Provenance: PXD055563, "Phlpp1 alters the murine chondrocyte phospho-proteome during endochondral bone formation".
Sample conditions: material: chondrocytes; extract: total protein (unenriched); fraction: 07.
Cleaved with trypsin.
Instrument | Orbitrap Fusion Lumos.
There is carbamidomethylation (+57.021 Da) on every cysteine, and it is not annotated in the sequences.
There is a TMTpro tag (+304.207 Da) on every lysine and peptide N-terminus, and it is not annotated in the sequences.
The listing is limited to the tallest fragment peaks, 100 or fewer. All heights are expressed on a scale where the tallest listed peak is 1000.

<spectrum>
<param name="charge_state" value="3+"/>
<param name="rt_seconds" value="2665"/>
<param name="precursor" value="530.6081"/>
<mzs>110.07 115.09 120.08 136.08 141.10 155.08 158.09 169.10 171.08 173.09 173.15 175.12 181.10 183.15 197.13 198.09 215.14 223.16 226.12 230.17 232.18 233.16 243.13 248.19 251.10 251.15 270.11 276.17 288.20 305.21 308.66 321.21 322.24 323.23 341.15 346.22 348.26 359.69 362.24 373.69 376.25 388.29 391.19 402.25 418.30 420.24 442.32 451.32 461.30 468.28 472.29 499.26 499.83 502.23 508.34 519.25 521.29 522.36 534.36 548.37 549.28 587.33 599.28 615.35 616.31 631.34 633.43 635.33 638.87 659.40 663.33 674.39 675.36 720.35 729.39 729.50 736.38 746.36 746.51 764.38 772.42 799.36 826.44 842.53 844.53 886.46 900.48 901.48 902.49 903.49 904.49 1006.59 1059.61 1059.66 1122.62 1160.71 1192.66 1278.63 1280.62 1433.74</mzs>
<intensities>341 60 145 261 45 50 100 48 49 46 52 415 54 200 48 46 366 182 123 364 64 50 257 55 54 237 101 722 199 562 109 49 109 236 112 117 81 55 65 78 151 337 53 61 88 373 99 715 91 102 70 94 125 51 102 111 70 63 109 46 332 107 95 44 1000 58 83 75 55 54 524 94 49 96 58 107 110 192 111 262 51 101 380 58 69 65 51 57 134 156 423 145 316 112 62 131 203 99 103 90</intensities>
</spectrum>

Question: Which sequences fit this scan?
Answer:
1. DENTPIPQDTR, 99%

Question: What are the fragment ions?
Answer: 158.09 y1-NH3+, 175.12 y1+, 276.17 y2+, 305.21 tag ion, 308.66 y5++, 341.15 PQD internal, 391.19 y3+, 420.24 b1+, 502.23 y4-NH3+, 519.25 y4+, 521.29 a2+, 549.28 b2+, 599.28 y5-NH3+, 616.31 y5+, 635.33 a3+, 663.33 b3+, 729.39 y6+, 736.38 a4+, 746.36 b4-H2O+, 764.38 b4+, 826.44 y7+